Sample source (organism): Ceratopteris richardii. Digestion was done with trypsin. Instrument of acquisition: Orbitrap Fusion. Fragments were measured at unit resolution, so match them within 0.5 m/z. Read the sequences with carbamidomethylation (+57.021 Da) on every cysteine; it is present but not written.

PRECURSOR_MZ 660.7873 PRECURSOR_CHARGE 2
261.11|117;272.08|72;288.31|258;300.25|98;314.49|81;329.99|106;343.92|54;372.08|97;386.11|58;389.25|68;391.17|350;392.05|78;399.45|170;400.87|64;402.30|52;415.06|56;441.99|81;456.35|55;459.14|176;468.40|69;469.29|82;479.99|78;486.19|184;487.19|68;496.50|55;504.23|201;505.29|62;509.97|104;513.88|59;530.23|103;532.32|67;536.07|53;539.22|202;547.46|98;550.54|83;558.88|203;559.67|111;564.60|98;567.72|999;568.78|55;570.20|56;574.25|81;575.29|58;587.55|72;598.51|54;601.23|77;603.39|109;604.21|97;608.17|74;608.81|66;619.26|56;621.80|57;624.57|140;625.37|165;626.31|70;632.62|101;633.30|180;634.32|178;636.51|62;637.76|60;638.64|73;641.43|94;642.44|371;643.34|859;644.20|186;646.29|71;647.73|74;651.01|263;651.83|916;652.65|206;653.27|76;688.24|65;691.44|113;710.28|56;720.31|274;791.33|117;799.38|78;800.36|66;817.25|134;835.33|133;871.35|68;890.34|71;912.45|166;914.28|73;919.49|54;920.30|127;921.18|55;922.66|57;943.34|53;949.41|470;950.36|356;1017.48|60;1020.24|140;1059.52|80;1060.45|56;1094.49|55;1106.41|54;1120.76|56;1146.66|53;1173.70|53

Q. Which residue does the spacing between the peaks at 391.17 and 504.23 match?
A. Observed 113.06, residue mass 113.08, matched to leucine or isoleucine (L/I).

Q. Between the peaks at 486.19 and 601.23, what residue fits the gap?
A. Gap of 115.04 observed, consistent with residue mass 115.03 for aspartate (D).

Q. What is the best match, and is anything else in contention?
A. DAGQNDSELSER
Estimated confidence: high, 99%

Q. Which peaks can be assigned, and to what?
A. 391.17 (y3), 504.23 (y4), 633.30 (y5), 720.31 (y6), 835.33 (y7), 949.41 (y8), 539.22 (y9++), 567.72 (y10++), 603.39 (y11++), 372.08 (b4), 486.19 (b5), 601.23 (b6), 688.24 (b7), 817.25 (b8), 1017.48 (b10), 1059.52 (y9-H2O), 651.83 (prec-H2O++), 392.05 (y3 13C), 505.29 (y4 13C), 950.36 (y8 13C)

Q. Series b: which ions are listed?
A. b4, b5, b6, b7, b8 and b10.

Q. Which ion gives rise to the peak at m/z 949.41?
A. The ion at m/z 949.41 is y8, corresponding to the last 8 residues (NDSELSER), charge 1+.

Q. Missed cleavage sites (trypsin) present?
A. None.